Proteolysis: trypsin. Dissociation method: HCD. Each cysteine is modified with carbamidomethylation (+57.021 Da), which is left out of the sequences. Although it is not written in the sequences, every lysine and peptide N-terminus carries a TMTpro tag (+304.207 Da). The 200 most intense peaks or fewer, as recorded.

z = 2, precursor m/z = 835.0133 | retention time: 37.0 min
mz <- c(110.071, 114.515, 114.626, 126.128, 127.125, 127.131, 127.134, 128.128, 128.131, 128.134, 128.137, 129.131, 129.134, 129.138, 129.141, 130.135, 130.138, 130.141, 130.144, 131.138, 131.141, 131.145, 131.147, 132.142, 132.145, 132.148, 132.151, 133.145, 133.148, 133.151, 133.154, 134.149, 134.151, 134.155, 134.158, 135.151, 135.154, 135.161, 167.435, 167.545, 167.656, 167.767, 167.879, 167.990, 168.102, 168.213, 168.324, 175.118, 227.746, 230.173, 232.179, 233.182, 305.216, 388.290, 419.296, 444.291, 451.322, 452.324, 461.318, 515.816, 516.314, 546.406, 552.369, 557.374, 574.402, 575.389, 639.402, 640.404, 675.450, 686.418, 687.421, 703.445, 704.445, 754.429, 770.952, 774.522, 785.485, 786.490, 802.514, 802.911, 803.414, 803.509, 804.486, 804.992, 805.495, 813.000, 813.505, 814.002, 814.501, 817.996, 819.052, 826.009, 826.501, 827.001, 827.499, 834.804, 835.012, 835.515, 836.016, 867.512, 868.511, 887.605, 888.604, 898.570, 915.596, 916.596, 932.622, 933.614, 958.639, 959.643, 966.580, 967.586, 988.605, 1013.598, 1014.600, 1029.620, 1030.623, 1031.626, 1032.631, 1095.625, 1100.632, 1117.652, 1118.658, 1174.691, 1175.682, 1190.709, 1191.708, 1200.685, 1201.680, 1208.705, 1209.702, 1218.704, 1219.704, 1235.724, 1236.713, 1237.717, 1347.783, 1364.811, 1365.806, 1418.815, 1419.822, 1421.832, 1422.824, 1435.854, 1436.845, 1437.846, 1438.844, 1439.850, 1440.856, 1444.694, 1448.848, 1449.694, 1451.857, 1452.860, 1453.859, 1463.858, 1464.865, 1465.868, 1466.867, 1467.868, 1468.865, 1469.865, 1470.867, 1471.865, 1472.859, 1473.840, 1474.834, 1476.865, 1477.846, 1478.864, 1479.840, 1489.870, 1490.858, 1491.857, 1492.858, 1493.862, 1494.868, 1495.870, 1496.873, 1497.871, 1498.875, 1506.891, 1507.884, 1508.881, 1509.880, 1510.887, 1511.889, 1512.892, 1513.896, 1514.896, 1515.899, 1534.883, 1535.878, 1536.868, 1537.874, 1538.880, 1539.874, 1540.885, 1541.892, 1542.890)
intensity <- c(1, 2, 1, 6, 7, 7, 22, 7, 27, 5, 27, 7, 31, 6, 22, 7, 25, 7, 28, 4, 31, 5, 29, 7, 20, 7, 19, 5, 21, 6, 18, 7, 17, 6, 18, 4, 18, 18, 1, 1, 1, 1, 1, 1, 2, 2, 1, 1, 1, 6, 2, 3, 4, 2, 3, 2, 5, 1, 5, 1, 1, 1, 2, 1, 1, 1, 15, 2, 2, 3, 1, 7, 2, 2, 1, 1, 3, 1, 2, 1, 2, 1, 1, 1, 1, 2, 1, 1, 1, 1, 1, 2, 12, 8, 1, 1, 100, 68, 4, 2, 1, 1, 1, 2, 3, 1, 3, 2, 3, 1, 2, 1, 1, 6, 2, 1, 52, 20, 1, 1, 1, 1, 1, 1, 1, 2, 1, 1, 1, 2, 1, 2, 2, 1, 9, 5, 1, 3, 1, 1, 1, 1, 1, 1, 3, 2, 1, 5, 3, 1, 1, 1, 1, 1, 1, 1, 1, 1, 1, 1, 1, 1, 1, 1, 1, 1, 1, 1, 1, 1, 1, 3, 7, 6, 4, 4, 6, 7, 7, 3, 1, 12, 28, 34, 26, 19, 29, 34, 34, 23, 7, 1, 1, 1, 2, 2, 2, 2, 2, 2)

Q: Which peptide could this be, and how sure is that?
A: RLEVLDSTK
Estimated confidence: 0.99

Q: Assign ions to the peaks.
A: reporter ion = 126.128 | reporter ion = 127.125 | reporter ion = 127.131 | reporter ion = 127.134 | reporter ion = 128.128 | reporter ion = 128.131 | reporter ion = 128.134 | reporter ion = 128.137 | reporter ion = 129.131 | reporter ion = 129.134 | reporter ion = 129.138 | reporter ion = 129.141 | reporter ion = 130.135 | reporter ion = 130.138 | reporter ion = 130.141 | reporter ion = 130.144 | reporter ion = 131.138 | reporter ion = 131.141 | reporter ion = 131.145 | reporter ion = 131.147 | reporter ion = 132.142 | reporter ion = 132.145 | reporter ion = 132.148 | reporter ion = 132.151 | reporter ion = 133.145 | reporter ion = 133.148 | reporter ion = 133.151 | reporter ion = 133.154 | reporter ion = 134.149 | reporter ion = 134.151 | reporter ion = 134.155 | reporter ion = 134.158 | reporter ion = 135.151 | reporter ion = 135.154 | reporter ion = 135.161 | cleaved tag = 305.216 | y1+ = 451.322 | y1+ 13C = 452.324 | b1+ = 461.318 | b6++ = 515.816 | b6++ 13C = 516.314 | a2+ = 546.406 | y2+ = 552.369 | b2-NH3+ = 557.374 | b2+ = 574.402 | y3+ = 639.402 | y3+ 13C = 640.404 | a3+ = 675.450 | b3-NH3+ = 686.418 | b3-NH3+ 13C = 687.421 | b3+ = 703.445 | b3+ 13C = 704.445 | y4+ = 754.429 | a4+ = 774.522 | b4-NH3+ = 785.485 | b4-NH3+ 13C = 786.490 | b4+ = 802.514 | precursor-H2O++ = 826.009 | precursor-NH3++ = 826.501 | precursor-NH3++ 13C = 827.001 | precursor-NH3++ 13C2 = 827.499 | precursor++ = 835.012 | precursor++ 13C = 835.515 | precursor++ 13C2 = 836.016 | y5+ = 867.512 | y5+ 13C = 868.511 | a5+ = 887.605 | a5+ 13C = 888.604 | b5-NH3+ = 898.570 | b5+ = 915.596 | b5+ 13C = 916.596 | y6+ = 966.580 | y6+ 13C = 967.586 | b6-NH3+ = 1013.598 | b6-NH3+ 13C = 1014.600 | b6+ = 1030.623 | b6+ 13C = 1031.626 | b6+ 13C2 = 1032.631 | y7+ = 1095.625 | b7-NH3+ = 1100.632 | b7+ = 1117.652 | b7+ 13C = 1118.658 | y8-H2O+ = 1190.709 | y8-H2O+ 13C = 1191.708 | b8-H2O+ = 1200.685 | b8-NH3+ = 1201.680 | y8+ = 1208.705 | y8+ 13C = 1209.702 | b8+ = 1218.704 | b8+ 13C = 1219.704

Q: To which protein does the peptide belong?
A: Putative cytochrome b-c1 complex subunit Rieske-like protein 1 (UQCRFS1P1, P0C7P4), residues 102 to 110 (shared; other genes: 1).